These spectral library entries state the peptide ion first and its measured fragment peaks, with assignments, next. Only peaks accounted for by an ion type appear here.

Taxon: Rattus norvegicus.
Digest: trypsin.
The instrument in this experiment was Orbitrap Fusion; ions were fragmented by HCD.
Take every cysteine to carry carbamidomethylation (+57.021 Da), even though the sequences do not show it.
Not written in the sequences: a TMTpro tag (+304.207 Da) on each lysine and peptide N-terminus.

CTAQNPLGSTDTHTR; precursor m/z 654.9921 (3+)
175.119|14 [y1] / 183.149|31 [int. PL-CO]
211.144|8 [int. PL] / 243.109|11 [int. QN]
276.167|7 [y2] / 305.214|8 [cleaved tag]
465.245|34 [b1] / 514.273|52 [y4]
548.282|13 [b2-H2O] / 566.292|60 [b2]
609.334|15 [a3] / 629.300|11 [y5]
637.329|68 [b3] / 730.347|12 [y6]
737.393|8 [a4] / 765.388|39 [b4]
817.379|15 [y7] / 851.435|7 [a5]
856.390|10 [y8-H2O] / 857.376|7 [y8-NH3]
862.405|8 [b5-NH3] / 874.400|100 [y8]
879.430|53 [b5] / 987.484|26 [y9]
1084.537|38 [y10]
Probability: 99%

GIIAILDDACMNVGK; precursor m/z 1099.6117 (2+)
298.212|4 [int. IIA] / 305.214|21 [cleaved tag]
344.145|4 [int. LDD] / 362.236|60 [b1]
406.121|4 [int. CMN] / 447.325|35 [a2]
451.320|32 [y1] / 475.320|85 [b2]
508.341|76 [y2] / 560.409|11 [a3]
588.404|72 [b3] / 607.410|27 [y3]
631.446|5 [a4] / 659.441|100 [b4]
721.453|20 [y4] / 744.530|7 [a5]
772.525|53 [b5] / 852.493|12 [y5]
885.608|14 [b6] / 1000.635|16 [b7]
1012.524|11 [y6] / 1083.560|16 [y7]
1091.103|4 [precursor-NH3 2+] / 1115.662|16 [b8]
1186.700|9 [b9] / 1198.587|11 [y8]
1313.614|8 [y9] / 1346.730|5 [b10]
1426.697|8 [y10] / 1539.780|4 [y11]
1591.811|4 [b12] / 1610.817|4 [y12]
Probability: 99%

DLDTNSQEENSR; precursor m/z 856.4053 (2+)
175.119|42 [y1] / 262.151|24 [y2]
305.215|48 [cleaved tag] / 376.194|38 [y3]
420.241|100 [b1] / 505.237|35 [y4]
648.352|53 [b3] / 847.401|41 [precursor-H2O 2+]
863.445|22 [b5] / 963.407|22 [y8]
1046.449|20 [y9-H2O] / 1064.458|100 [y9]
1292.570|56 [y11]
Probability: 99%